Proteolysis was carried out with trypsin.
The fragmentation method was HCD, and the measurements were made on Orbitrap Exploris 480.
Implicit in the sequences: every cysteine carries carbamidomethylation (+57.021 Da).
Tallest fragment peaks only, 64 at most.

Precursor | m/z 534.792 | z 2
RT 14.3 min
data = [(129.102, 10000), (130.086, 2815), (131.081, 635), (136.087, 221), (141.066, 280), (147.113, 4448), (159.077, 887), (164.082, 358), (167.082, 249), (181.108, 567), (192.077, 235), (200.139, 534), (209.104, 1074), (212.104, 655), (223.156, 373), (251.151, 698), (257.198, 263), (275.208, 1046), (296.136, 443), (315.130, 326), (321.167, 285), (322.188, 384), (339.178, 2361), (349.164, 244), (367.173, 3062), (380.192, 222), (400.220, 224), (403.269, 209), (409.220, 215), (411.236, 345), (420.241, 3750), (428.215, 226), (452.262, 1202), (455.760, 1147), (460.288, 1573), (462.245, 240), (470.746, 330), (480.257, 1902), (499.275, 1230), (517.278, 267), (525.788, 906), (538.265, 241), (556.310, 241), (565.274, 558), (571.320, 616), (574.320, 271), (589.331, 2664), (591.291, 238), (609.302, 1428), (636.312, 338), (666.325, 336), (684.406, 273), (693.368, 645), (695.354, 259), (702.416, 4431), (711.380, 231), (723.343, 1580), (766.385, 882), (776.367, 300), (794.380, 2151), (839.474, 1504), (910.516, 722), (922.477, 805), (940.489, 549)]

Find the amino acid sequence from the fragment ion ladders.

The precursor at m/z 534.792, charge 2+, has a neutral mass of 1067.569 Da.

y-ion ladder, read starting at the C-terminus, from H2O plus a proton (19.018):
y1 147.113: +128.095 = K
y2 275.208: +128.095 = K
y 403.269: +128.061 = tentatively Q, or A + G, order unknown
y 460.288: +57.019 = G
y 589.331: +129.043 = E
y 702.416: +113.085 = L/I
y 839.474: +137.058 = H
y 910.516: +71.042 = A
Beyond the last y ion, up to the whole peptide (MH+): 158.06 = tentatively A + S, or G + T, order unknown

Series: b; read from: N-terminus; start: a proton (1.007):
b2 159.077: +158.070 = tentatively A + S, or G + T, order unknown
b4 367.173: +208.096 = tentatively A + H, order unknown
b5 480.257: +113.084 = L/I
b6 609.302: +129.045 = E
b7 666.325: +57.023 = G
b8 723.343: +57.018 = G
b9 794.380: +71.037 = A
b10 922.477: +128.097 = K
Final b -> MH+ less water: 128.09 = K

These steps get as far as [158.070 Da]AHLEGGAKK, leaving the gaps open. Leu and Ile weigh the same, so both are written L.

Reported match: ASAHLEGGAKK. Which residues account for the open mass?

158.070 = AS (calculated 158.069)
Whole peptide: calculated 1067.572 Da, measured 1067.569.

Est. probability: 99%
What each peak is:
* 147.113 = y_1
* 275.208 = y_2
* 403.269 = y_4
* 460.288 = y_5
* 589.331 = y_6
* 702.416 = y_7
* 839.474 = y_8
* 420.241 = y_8 2+
* 910.516 = y_9
* 455.760 = y_9 2+
* 499.275 = y_10 2+
* 159.077 = b_2
* 367.173 = b_4
* 480.257 = b_5
* 609.302 = b_6
* 666.325 = b_7
* 723.343 = b_8
* 794.380 = b_9
* 922.477 = b_10
* 129.102 = y_1-H2O
* 130.086 = y_1-NH3
* 257.198 = y_2-H2O
* 571.320 = y_6-H2O
* 684.406 = y_7-H2O
* 411.236 = y_8-H2O 2+
* 141.066 = b_2-H2O
* 212.104 = b_3-H2O
* 349.164 = b_4-H2O
* 462.245 = b_5-H2O
* 591.291 = b_6-H2O
* 776.367 = b_9-H2O
* 131.081 = a_2
* 339.178 = a_4
* 452.262 = a_5
* 766.385 = a_9
* 525.788 = precursor-H2O 2+
* 181.108 = internal AH-CO
* 200.139 = internal AK
* 209.104 = internal AH
* 223.156 = internal HL-CO
* 251.151 = internal HL
* 296.136 = internal SAH
* 315.130 = internal EGGA
* 322.188 = internal AHL
* 380.192 = internal HLE
* 409.220 = internal SAHL